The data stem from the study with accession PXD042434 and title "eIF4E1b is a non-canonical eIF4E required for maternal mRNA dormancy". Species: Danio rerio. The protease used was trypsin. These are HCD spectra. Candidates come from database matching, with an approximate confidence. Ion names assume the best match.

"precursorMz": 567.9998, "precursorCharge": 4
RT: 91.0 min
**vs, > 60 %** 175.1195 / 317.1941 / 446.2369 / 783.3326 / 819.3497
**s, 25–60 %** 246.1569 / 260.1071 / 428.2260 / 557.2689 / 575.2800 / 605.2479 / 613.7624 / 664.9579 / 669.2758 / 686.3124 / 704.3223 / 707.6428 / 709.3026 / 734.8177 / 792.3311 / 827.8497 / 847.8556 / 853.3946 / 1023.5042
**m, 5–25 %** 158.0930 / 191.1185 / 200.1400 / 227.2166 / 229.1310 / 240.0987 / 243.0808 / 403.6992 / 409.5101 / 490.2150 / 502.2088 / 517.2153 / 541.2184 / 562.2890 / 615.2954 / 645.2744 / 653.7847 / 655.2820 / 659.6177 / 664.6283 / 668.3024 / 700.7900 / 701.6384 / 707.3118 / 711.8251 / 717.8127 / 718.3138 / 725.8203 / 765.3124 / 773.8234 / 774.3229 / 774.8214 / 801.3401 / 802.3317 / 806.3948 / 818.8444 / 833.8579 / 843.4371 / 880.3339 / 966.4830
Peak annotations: 175.1195 is y1 +R, 246.1569 is y2 +A, 317.1941 is y3 +A, 446.2369 is y4 +E, 575.2800 is y5 +E, 704.3223 is y6 +E, 819.3497 is y7 +D, 734.8177 is y12 2+, 792.3311 is y13 2+ +D, 827.8497 is y14 2+ +A, 260.1071 is b2 +MQ, 502.2088 is b4 +QN, 615.2954 is b5 +I, 158.0930 is y1-NH3, 229.1310 is y2-NH3, 428.2260 is y4-H2O, 557.2689 is y5-H2O, 686.3124 is y6-H2O, 669.2758 is y11-H2O 2+, 818.8444 is y14-H2O 2+, 243.0808 is b2-NH3
Peptide candidates:
* MQQNIADLEQQLDEEEAAR, carrying a calcium ion in place of two protons (+37.947 Da) at an undetermined site, 0.90
Taxon: Danio rerio